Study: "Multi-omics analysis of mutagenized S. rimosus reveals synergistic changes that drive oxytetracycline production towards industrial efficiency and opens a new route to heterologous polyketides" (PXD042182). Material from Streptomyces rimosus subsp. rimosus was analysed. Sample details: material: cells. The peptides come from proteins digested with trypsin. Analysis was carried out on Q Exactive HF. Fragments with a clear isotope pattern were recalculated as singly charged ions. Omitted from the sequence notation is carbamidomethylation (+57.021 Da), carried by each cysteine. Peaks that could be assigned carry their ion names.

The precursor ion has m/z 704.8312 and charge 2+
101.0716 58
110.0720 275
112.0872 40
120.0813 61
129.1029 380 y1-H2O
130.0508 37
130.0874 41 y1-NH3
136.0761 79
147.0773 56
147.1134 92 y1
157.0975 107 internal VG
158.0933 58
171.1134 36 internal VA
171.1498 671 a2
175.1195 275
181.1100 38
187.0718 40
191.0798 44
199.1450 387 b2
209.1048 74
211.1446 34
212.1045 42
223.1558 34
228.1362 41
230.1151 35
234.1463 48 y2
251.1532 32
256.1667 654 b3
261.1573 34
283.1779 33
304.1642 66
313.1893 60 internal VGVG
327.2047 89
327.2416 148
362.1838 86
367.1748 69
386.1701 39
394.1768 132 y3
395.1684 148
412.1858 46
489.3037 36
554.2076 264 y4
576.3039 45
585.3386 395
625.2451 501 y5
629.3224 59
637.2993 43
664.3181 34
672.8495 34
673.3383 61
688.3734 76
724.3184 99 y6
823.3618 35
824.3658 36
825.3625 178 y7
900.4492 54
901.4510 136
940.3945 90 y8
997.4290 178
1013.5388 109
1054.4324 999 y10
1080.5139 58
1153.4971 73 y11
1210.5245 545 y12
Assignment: VVGVGGDTVACCSK (near certain)
Calculated mass: 1407.6486 Da | Cleavages seen: 11 of 13 | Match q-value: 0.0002 | Residues whose order the peaks leave open: none